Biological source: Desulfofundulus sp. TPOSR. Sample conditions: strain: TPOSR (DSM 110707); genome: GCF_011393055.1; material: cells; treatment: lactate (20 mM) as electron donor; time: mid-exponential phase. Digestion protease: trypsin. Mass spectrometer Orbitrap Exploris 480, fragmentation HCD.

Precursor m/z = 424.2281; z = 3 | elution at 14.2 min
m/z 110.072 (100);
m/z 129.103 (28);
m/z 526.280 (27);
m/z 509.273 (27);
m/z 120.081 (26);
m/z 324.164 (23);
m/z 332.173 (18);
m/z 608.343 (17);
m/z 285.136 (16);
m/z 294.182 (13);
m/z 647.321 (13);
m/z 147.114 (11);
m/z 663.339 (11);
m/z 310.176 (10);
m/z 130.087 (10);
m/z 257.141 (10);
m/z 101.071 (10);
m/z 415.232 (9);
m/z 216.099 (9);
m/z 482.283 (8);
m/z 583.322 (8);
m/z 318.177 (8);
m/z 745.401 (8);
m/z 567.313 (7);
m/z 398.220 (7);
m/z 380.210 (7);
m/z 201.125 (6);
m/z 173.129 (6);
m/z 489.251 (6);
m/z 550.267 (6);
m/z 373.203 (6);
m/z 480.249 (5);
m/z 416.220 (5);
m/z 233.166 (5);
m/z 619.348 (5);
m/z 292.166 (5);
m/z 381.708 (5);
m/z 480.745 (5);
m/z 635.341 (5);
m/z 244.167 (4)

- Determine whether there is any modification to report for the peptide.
  Negative.

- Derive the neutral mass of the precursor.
  Computed: 1269.662 Da. Method: (m/z − 1.00728) × 3.

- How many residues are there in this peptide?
  A total of 10 residues.

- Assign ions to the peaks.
  101.071 [Q immonium], 110.072 [H immonium], 120.081 [F immonium], 129.103 [y1-H2O], 130.087 [y1-NH3], 147.114 [y1], 216.099 [int. SQ], 257.141 [a2], 285.136 [b2], 294.182 [y2], 332.173 [b5 2+], 373.203 [y6 2+], 380.210 [b3-H2O], 381.708 [b6 2+], 398.220 [b3], 416.220 [b7-H2O 2+], 480.249 [b8-H2O 2+], 480.745 [b8-NH3 2+], 489.251 [b8 2+], 509.273 [y4], 526.280 [b4], 567.313 [y9 2+], 608.343 [y5], 635.341 [a5], 663.339 [b5], 745.401 [y6]

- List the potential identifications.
  HFIQHVSQFK
Chance of being right: 99%

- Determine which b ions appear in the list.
  b2, b3, b4, b5, b6 and b8.

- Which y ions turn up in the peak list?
  y1, y2, y4, y5, y6 and y9.

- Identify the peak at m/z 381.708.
  The ion b6 2+ accounts for m/z 381.708: the first 6 residues (HFIQHV), charge 2+.

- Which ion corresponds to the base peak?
  That's H immonium at m/z 110.072, in other words the immonium ion of histidine.